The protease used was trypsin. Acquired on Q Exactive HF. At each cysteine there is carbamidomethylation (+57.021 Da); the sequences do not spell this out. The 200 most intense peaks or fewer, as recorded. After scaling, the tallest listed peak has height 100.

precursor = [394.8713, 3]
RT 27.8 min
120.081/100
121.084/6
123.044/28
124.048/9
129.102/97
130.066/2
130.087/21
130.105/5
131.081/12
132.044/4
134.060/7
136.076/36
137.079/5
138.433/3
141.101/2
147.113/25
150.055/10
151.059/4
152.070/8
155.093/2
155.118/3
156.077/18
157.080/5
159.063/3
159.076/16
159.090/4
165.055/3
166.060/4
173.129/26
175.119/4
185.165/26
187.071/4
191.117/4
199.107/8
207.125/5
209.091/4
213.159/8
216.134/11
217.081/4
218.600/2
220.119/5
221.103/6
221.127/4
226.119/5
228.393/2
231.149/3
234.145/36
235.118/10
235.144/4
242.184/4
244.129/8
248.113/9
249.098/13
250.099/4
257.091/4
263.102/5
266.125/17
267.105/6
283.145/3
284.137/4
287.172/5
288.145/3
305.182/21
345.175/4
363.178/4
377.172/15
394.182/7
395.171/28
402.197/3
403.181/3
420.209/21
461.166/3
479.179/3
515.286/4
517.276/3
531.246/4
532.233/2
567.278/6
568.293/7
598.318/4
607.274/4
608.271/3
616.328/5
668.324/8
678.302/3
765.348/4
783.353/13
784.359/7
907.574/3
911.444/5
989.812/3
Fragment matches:
120.081 → imm(F)
121.084 → imm(F) iso1
129.102 → y1-18
130.087 → y1-17
130.105 → y1-18 iso1
131.081 → a2
147.113 → y1
159.076 → b2
216.134 → y2-18
234.145 → y2
287.172 → y3-18
305.182 → y3
345.175 → int. KDT
402.197 → y4-18
403.181 → y4-17
420.209 → y4
479.179 → int. DTFD
515.286 → b5
567.278 → y5
598.318 → b6-18
616.328 → b6
668.324 → y6
765.348 → y7-18
783.353 → y7
784.359 → y7 iso1
911.444 → y8
Best hit: ASLKDTFDASK
Estimated probability: 99%
Runners-up: none in contention
PTMs: none
Precursor mass error: -0.6 ppm
Bond coverage: 9 of 10
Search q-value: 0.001
Protein: Calponin-homology (CH) domain-containing protein (PROFUN_04164, A0A2P6NVT1)
Species: Planoprotostelium fungivorum
Stretches of unproven order: A1-S2